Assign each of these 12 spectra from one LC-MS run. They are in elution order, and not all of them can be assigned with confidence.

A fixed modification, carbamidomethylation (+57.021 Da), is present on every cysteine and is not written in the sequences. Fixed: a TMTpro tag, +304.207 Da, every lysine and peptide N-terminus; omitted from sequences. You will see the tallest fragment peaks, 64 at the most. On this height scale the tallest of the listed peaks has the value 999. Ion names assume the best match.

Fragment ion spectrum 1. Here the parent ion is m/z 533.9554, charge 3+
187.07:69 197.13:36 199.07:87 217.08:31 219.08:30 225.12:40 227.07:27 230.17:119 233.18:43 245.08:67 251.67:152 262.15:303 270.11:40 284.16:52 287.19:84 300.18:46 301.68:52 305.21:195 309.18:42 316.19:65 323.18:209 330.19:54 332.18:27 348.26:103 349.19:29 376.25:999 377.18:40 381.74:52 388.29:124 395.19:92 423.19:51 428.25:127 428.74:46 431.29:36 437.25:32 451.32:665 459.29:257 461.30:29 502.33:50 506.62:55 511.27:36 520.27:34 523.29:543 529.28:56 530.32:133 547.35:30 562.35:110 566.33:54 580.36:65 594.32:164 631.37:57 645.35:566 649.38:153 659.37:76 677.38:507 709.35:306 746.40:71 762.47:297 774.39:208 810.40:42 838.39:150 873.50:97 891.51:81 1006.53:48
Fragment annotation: 451.32 y1 +K; 580.36 y2 +E; 649.38 y3 +S[Dehydrated]; 762.47 y4 +L; 381.74 y4(2+); 891.51 y5 +E; 1006.53 y6 +D; 376.25 b1 +A; 523.29 b2 +M[Oxidation]; 594.32 b3 +A; 709.35 b4 +D; 838.39 b5 +E; 562.35 y2-18; 631.37 y3-18; 316.19 y3-18(2+); 873.50 y5-18; 437.25 y5-18(2+); 459.29 b2-64; 530.32 b3-64; 645.35 b4-64; 774.39 b5-64; 348.26 a1; 566.33 a3; 810.40 a5; 187.07 int. AD; 199.07 int. S[Dehydrated]E; 217.08 int. DE-28; 219.08 int. M[Oxidation]A; 227.07 int. DE-18; 245.08 int. DE; 305.21 intact tag
Top hit: AM[Oxidation]ADELS[Dehydrated]EK
P(correct): 0.90
Other candidates: none
Modified residues: oxidation on M2 and dehydration on S7

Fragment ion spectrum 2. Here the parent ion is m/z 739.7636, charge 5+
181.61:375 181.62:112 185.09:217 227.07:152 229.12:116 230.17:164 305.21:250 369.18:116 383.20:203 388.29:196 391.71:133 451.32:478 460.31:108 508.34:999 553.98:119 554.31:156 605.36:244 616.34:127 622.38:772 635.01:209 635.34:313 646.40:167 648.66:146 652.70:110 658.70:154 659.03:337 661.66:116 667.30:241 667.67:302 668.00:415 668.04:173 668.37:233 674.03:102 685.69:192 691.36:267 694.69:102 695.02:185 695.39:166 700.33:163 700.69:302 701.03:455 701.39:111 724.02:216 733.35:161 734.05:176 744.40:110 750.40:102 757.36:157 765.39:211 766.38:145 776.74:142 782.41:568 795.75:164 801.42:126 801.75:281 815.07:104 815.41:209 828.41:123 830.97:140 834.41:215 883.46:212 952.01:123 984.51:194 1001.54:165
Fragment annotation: 451.32 y1 +K; 508.34 y2 +G; 622.38 y3 +N; 782.41 y4 +C; 391.71 y4(2+); 883.46 y5 +T; 984.51 y6 +T; 695.39 b6(2+); 700.33 b13(3+); 733.35 b14(3+) +V; 766.38 b15(3+) +V; 605.36 y3-17; 765.39 y4-17; 383.20 y4-17(2+); 460.31 b3-98(2+); 646.40 b6-98(2+); 305.21 intact tag
Top hit: KLS[Phospho]SERPS[Phospho]SDGEGVVEN[Deamidated]GITTCNGK
P(correct): 0.70
Other candidates: KLS[Phospho]SERPSS[Phospho]DGEGVVENGITTCNGK with an M+1 precursor [0.10]; KLS[Phospho]SERPS[Phospho]SDGEGVVENGITTCNGK with an M+1 precursor [0.05]

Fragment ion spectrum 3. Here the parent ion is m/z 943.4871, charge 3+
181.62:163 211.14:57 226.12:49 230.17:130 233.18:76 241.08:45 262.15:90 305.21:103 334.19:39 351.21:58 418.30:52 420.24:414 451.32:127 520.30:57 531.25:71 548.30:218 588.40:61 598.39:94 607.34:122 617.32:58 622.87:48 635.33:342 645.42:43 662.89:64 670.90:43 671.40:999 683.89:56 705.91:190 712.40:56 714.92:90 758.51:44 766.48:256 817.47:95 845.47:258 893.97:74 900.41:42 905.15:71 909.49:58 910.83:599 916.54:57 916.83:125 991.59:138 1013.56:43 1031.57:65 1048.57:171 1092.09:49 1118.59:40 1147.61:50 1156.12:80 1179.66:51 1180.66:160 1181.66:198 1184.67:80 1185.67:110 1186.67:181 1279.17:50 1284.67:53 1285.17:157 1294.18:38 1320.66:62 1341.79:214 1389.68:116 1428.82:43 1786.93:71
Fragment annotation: 451.32 y1 +K; 598.39 y2 +F; 766.48 y4 +PA; 991.59 y6 +PQ; 622.87 y8(2+) +PR; 1341.79 y9 +P; 671.40 y9(2+); 420.24 b1 +D; 548.30 b2 +Q; 635.33 b3 +S; 845.47 b5 +PL; 1031.57 b7 +VS; 1118.59 b8 +S; 1320.66 b10 +SD; 662.89 y9-17(2+); 705.91 y10-98(2+); 1786.93 y14-98; 893.97 y14-98(2+); 1048.57 y17-98(2+); 1092.09 y18-98(2+); 1156.12 y19-98(2+); 617.32 b3-18; 1013.56 b7-18; 1389.68 b11-98; 520.30 a2; 607.34 a3; 817.47 a5; 910.83 prec-98(3+); 211.14 int. PL; 226.12 int. PQ; 351.21 int. PPR; 305.21 intact tag
Top hit: DQSPLVSSSDS[Phospho]PPRPQPAFK
P(correct): 0.85
Other candidates: DQSPLVSSS[Phospho]DSPPRPQPAFK [0.05]
Modified residues: phosphorylation on S11

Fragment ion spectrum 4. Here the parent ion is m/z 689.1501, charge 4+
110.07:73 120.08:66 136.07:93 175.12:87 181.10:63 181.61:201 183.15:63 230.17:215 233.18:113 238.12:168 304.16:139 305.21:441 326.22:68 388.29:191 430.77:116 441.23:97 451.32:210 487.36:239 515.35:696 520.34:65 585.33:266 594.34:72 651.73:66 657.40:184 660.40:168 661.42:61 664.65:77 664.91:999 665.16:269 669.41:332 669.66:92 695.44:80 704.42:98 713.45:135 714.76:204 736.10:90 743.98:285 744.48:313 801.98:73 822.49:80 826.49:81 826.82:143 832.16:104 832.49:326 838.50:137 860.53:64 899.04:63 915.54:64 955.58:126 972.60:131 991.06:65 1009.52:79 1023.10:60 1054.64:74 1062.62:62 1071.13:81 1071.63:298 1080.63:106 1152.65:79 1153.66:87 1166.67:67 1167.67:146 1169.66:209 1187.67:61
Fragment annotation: 451.32 y1 +K; 515.35 b2 +PL; 713.45 b4 +PT; 955.58 b6 +LE; 1054.64 b7 +V; 743.98 b8(2+) +K; 520.34 y2-98; 704.42 y4-98; 860.53 y5-98; 430.77 y5-98(2+); 1169.66 y8-98; 585.33 y8-98(2+); 915.54 y11-98(2+); 1071.13 y14-98(2+); 695.44 b4-18; 487.36 a2; 664.65 prec-98(4+); 441.23 int. PTLE; 661.42 int. EVK; 972.60 int. PTLEVK; 305.21 intact tag; 744.48 b8(2+) 13C
Top hit: PLPTLEVKPPDRPSS[Phospho]K
P(correct): 0.90
Other candidates: PLPTLEVKPPDRPS[Phospho]SK [0.10]
Modified residues: phosphorylation on S15

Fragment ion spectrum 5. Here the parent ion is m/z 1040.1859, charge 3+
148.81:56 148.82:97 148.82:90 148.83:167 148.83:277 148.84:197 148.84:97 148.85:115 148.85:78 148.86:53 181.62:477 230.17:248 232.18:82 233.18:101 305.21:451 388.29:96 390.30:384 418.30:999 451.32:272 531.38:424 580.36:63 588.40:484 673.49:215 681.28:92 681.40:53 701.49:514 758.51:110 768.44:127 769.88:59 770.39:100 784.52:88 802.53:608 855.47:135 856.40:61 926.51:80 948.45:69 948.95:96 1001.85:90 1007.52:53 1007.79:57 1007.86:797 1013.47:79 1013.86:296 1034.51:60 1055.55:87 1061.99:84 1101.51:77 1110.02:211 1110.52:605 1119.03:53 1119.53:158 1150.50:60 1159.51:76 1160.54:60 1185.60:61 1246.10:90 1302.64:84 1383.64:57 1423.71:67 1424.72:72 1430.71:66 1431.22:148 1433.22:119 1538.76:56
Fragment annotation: 451.32 y1 +K; 580.36 y2 +E; 681.40 y3 +T; 768.44 y4 +S; 855.47 y5 +S; 926.51 y6 +A; 1055.55 y7 +E; 418.30 b1 +L; 531.38 b2 +L; 588.40 b3 +G; 701.49 b4 +L; 802.53 b5 +T; 1538.76 y11-98; 769.88 y11-98(2+); 948.45 y16-98(2+); 1110.02 y19-98(2+); 1150.50 y19-17(2+); 1160.54 y20-98(2+); 784.52 b5-18; 390.30 a1; 673.49 a4; 1007.52 prec-98(3+); 1034.51 prec-17(3+); 305.21 intact tag; 770.39 y11-98(2+) 13C; 948.95 y16-98(2+) 13C
Top hit: LLGLTPPEGGAGDRS[Phospho]EEEASSTEK
P(correct): 0.99
Other candidates: none
Modified residues: phosphorylation on S15

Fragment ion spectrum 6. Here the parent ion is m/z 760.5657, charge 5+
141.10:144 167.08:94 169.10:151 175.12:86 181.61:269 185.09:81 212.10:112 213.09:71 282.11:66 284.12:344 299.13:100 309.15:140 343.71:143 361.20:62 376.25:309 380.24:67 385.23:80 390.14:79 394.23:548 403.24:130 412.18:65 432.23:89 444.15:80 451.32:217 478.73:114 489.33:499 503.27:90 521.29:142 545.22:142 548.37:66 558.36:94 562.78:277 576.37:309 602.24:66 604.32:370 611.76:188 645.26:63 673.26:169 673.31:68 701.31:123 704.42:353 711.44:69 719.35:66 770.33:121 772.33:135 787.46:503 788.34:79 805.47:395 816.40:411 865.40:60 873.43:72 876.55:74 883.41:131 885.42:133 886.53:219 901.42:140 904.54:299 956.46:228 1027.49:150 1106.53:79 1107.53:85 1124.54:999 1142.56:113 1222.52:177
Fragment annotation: 175.12 y1 +R; 361.20 y2 +W; 432.23 y3 +A; 503.27 y4 +A; 604.32 y5 +T; 719.35 y6 +D; 816.40 y7 +P; 1222.52 y11; 611.76 y11(2+); 376.25 b1 +A; 489.33 b2 +L; 576.37 b3 +S; 704.42 b4 +Q; 805.47 b5 +T; 904.54 b6 +V; 885.42 y8-98; 956.46 y9-98; 478.73 y9-98(2+); 1027.49 y10-98; 1124.54 y11-98; 562.78 y11-98(2+); 558.36 b3-18; 787.46 b5-18; 886.53 b6-18; 548.37 a3; 876.55 a6; 141.10 int. PA-28; 167.08 int. PS-18; 169.10 int. PA; 185.09 int. PS; 213.09 int. PD; 284.12 int. PAD; 390.14 int. CTGA; 444.15 int. PADC; 545.22 int. PSSGTN[Deamidated]
Top hit: ALSQTVPSSGTN[Deamidated]GVSLPADCTGAVPAAS[Phospho]PDTAAWR with an M+1 precursor
P(correct): 0.55
Other candidates: ALSQTVPSSGTNGVSLPADCTGAVPAAS[Phospho]PDTAAWR with an M+2 precursor [0.35]

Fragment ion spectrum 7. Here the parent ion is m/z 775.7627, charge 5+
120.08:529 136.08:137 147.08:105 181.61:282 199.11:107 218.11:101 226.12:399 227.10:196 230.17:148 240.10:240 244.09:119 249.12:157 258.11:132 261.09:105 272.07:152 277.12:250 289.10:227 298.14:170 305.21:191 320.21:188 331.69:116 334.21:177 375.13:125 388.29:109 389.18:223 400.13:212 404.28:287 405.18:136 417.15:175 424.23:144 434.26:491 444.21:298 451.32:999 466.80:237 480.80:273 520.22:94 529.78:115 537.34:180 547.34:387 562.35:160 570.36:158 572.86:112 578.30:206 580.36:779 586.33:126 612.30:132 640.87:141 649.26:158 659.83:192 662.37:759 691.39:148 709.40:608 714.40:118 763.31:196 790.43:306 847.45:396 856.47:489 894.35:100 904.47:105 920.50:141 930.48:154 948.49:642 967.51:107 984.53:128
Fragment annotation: 451.32 y1 +K; 580.36 y2 +E; 709.40 y3 +E; 856.47 y4 +F; 984.53 y5 +Q; 434.26 b1 +E; 547.34 b2 +L; 662.37 b3 +D; 790.43 b4 +Q; 847.45 b5 +G; 948.49 b6 +T; 562.35 y2-18; 691.39 y3-18; 967.51 y5-17; 930.48 b6-18; 920.50 a6; 199.11 int. TP; 226.12 int. PQ; 240.10 int. EQ-18; 244.09 int. DQ; 249.12 int. FE-28; 258.11 int. EQ; 261.09 int. ME; 277.12 int. FE; 289.10 int. QC; 375.13 int. MEN; 389.18 int. PQY; 405.18 int. FEQ; 417.15 int. QCQ; 520.22 int. PQYM; 649.26 int. PQYME; 763.31 int. PQYMEN; 120.08 imm F; 136.08 imm Y; 305.21 intact tag
Top hit: ELDQGTPQYMENMEQVFEQCQQFEEK with an M+1 precursor
P(correct): 0.75
Other candidates: ELDQGTPQYMEN[Deamidated]MEQVFEQCQQFEEK [0.05]

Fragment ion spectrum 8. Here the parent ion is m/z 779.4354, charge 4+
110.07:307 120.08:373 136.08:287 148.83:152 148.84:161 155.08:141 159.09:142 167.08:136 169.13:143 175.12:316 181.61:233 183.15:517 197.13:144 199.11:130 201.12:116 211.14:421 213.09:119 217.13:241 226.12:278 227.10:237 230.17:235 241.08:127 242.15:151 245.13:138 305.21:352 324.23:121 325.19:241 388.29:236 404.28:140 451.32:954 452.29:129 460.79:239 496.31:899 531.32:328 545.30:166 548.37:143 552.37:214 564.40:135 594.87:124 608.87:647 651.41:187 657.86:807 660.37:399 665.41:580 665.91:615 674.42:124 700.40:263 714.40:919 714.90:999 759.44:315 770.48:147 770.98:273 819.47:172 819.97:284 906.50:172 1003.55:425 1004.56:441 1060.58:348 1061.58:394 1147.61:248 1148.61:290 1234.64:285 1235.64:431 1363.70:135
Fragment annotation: 175.12 y1 +R; 531.32 y5; 660.37 y6 +E; 759.44 y7 +V; 906.50 y8 +F; 1003.55 y9 +P; 1060.58 y10 +G; 1147.61 y11 +S; 1234.64 y12 +S; 545.30 b4(2+); 657.86 b6(2+) +PQ; 714.40 b7(2+) +L; 819.47 b9(2+) +PL; 460.79 b3-98(2+); 496.31 b4-98(2+); 608.87 b6-98(2+); 665.41 b7-98(2+); 770.48 b9-98(2+); 155.08 int. GP; 183.15 int. LP-28; 201.12 int. SI; 211.14 int. LP; 217.13 int. PF-28; 226.12 int. PQ; 242.15 int. QL; 245.13 int. PF; 324.23 int. LPL; 452.29 int. QLPL; 120.08 imm F; 305.21 intact tag; 665.91 b7-98(2+) 13C; 714.90 b7(2+) 13C; 770.98 b9-98(2+) 13C; 819.97 b9(2+) 13C; 1004.56 y9 13C; 1061.58 y10 13C; 1148.61 y11 13C; 1235.64 y12 13C
Top hit: KNS[Phospho]APQLPLLQSSGPFVEGSIVR with an M+2 precursor
P(correct): 0.98
Other candidates: none
Modified residues: phosphorylation on S3

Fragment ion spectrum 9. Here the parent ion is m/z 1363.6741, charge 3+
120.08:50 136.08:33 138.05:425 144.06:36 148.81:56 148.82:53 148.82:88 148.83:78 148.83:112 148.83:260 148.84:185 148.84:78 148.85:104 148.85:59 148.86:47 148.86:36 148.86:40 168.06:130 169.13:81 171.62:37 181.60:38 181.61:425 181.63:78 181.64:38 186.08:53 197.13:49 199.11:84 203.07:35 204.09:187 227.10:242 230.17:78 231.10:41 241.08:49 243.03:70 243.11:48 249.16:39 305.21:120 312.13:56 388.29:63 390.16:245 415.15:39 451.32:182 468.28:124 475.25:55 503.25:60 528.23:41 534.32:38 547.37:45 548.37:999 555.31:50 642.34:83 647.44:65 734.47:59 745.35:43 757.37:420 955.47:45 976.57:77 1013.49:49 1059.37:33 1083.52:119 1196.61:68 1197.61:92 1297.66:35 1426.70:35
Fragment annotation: 451.32 y1 +K; 548.37 y2 +P; 647.44 y3 +V; 734.47 y4 +S; 976.57 y6 +NQ; 468.28 b1 +Y; 555.31 b2 +S; 642.34 b3 +S; 757.37 b4 +D; 955.47 b6 +PT; 1083.52 b8 +GA; 1196.61 b9 +L; 1297.66 b10 +T; 1426.70 b11 +E; 120.08 imm F; 136.08 imm Y; 305.21 intact tag; 1197.61 b9 13C
Top hit: YSSDPTGALTEDSIDDTFLPVPEY[Phospho]INQSVPK with an M+2 precursor
P(correct): 0.45
Other candidates: YSSDPTGALTEDS[Phospho]IDDTFLPVPEYINQSVPK with an M+2 precursor [0.30]; YSSDPTGALTEDSIDDT[Phospho]FLPVPEYINQSVPK with an M+2 precursor [0.15]

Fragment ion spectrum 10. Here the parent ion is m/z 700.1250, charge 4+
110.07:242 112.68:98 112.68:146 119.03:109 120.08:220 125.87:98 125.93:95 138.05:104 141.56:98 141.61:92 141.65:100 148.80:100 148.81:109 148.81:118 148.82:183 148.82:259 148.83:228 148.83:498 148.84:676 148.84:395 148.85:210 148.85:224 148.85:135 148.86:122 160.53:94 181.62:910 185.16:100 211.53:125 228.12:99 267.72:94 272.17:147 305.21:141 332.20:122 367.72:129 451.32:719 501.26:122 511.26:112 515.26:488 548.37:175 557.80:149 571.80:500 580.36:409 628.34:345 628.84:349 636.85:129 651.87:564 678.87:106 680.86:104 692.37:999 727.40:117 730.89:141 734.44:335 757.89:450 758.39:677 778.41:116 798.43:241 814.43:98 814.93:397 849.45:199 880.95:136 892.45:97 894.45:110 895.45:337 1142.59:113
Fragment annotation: 451.32 y1 +K; 580.36 y2 +E; 727.40 y3 +M[Oxidation]; 798.43 y4 +A; 778.41 b4; 892.45 b5 +N; 515.26 b6(2+) +H; 1142.59 b7 +L; 571.80 b7(2+); 628.34 b8(2+) +L; 692.37 b9(2+) +Q; 757.89 b10(2+) +M; 814.43 b11(2+) +L; 894.45 b12(2+) +C; 734.44 y4-64; 110.07 imm H; 305.21 intact tag; 628.84 b8(2+) 13C; 758.39 b10(2+) 13C
Top hit: DVMQNHLLQMLCLVAM[Oxidation]EK
P(correct): 0.99
Other candidates: none
Modified residues: oxidation on M16

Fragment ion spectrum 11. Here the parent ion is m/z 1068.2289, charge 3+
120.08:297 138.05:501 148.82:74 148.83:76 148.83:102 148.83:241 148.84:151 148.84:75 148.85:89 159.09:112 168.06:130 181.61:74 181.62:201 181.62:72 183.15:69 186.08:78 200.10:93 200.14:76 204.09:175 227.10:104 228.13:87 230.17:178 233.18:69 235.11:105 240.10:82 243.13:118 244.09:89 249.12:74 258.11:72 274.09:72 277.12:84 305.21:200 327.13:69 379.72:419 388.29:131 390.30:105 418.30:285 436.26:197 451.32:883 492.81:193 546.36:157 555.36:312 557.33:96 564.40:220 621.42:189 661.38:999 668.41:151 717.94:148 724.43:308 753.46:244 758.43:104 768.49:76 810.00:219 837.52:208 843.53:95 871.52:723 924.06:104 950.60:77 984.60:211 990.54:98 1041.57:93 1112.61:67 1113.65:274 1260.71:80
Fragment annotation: 451.32 y1 +K; 564.40 y2 +L; 724.43 y3 +C; 837.52 y4 +L; 950.60 y5 +I; 418.30 b1 +I; 546.36 b2 +Q; 661.38 b3 +D; 758.43 b4 +P; 871.52 b5 +L; 984.60 b6 +I; 1113.65 b7 +E; 1260.71 b8 +F; 390.30 a1; 843.53 a5; 200.10 int. AQ; 200.14 int. QV-28; 228.13 int. QV; 243.13 int. IE; 244.09 int. QD; 249.12 int. EF-28; 277.12 int. EF; 120.08 imm F; 305.21 intact tag
Top hit: IQDPLIEFAQVCSSDEDILCLK with an M+1 precursor
P(correct): 0.99
Other candidates: none
Modified residues: only the fixed ones

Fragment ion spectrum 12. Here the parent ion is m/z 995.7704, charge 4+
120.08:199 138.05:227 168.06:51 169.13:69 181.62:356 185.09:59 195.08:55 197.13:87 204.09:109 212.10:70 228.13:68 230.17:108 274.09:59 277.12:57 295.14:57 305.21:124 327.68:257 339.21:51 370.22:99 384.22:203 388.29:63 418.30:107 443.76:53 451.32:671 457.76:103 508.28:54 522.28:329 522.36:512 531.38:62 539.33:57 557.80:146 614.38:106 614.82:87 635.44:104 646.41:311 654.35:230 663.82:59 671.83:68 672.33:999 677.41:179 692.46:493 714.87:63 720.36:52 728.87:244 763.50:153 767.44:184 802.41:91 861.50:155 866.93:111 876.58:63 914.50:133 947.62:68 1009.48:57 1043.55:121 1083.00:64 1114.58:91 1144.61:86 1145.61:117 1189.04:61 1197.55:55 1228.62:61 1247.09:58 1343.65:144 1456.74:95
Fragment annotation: 451.32 y1 +K; 677.41 y3 +PE; 339.21 y3(2+); 861.50 y5 +PS; 418.30 b1 +I; 531.38 b2 +L; 646.41 b3 +D; 1144.61 b8; 120.08 imm F; 305.21 intact tag; 1145.61 b8 13C
Top hit: ILDPNTGEPAPVLSS[Phospho]PPPADVSTFLAFPSPEK with an M+1 precursor
P(correct): 0.35
Other candidates: ILDPNTGEPAPVLSSPPPADVS[Phospho]TFLAFPSPEK with an M+1 precursor [0.10]; ILDPNTGEPAPVLS[Phospho]SPPPADVSTFLAFPSPEK with an M+1 precursor [0.10]; ILDPNTGEPAPVLSSPPPADVST[Phospho]FLAFPSPEK with an M+1 precursor [0.05]

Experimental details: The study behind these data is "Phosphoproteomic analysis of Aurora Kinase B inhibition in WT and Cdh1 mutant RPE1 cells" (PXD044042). The sample was obtained from Homo sapiens. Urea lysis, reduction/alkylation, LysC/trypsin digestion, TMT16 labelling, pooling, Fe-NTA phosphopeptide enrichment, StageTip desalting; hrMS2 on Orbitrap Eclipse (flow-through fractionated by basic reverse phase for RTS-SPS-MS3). Enzyme used for proteolysis: trypsin. Acquisition: HCD on Orbitrap Eclipse.